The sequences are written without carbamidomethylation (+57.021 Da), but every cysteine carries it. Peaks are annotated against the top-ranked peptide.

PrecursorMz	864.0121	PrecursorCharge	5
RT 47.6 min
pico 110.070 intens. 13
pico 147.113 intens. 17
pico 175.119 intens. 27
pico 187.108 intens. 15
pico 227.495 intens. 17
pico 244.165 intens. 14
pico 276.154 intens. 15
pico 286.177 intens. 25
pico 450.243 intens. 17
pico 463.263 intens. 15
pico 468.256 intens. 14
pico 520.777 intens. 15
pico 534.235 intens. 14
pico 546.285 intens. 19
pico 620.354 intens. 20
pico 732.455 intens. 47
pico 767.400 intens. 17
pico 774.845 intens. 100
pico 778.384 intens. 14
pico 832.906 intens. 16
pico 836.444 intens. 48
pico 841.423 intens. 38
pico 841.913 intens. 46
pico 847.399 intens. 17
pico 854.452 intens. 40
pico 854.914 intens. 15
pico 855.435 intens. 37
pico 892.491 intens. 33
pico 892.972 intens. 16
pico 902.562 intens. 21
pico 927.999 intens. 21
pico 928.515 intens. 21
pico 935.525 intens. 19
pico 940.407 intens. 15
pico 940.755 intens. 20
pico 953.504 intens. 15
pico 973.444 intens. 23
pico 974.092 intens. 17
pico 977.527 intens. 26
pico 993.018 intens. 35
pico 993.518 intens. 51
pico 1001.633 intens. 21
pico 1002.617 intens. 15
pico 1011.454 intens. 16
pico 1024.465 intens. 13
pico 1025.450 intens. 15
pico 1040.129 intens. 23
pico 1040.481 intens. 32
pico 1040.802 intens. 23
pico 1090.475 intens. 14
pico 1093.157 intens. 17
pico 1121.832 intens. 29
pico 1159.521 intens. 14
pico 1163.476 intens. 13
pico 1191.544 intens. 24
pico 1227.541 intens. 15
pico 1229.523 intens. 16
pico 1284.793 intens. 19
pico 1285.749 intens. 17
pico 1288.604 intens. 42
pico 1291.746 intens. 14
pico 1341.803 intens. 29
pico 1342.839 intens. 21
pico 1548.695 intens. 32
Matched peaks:
m/z 110.070: imm(H)
m/z 147.113: y1
m/z 276.154: y2
m/z 450.243: b4
m/z 468.256: b9-H2O++
m/z 520.777: b10++
m/z 534.235: y4
m/z 620.354: b6
m/z 774.845: y13++
m/z 836.444: b8-H2O
m/z 854.452: b8
m/z 935.525: b9-H2O
m/z 940.407: y23+++
m/z 953.504: b9
m/z 973.444: y24+++
m/z 1025.450: y17++
m/z 1040.129: y26+++
m/z 1121.832: y29+++
m/z 1163.476: y19++
m/z 1191.544: y10
m/z 1227.541: y20++
m/z 1548.695: y13
Possible sequences: {"VNVHGIFSVSSASLVEVHKFEENEEPMETDQNAKEEEK": "strong, 90%"}
Chemical formula: C185H287N49O68S; Calculated monoisotopic mass: 4315.0227 Da; Intensity explained: 36%; Bond coverage: 16 of 37; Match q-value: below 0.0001; Protein: Heat shock 70 kDa protein 4 (HSPA4, E1BBY7); Position in protein: 484-521; Protein's organism: Bos taurus; Stretches of unproven order: V1-H4, G5-I6, F7-S8, S11-A12, S13-L14, E16-H18, F20-E21, E22-E25, P26-E28, T29-K34

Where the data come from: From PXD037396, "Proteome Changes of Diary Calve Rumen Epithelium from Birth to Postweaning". Organism: Bos taurus. Proteolysis: trypsin. Spectra were acquired by HCD fragmentation; the instrument was Q Exactive HF.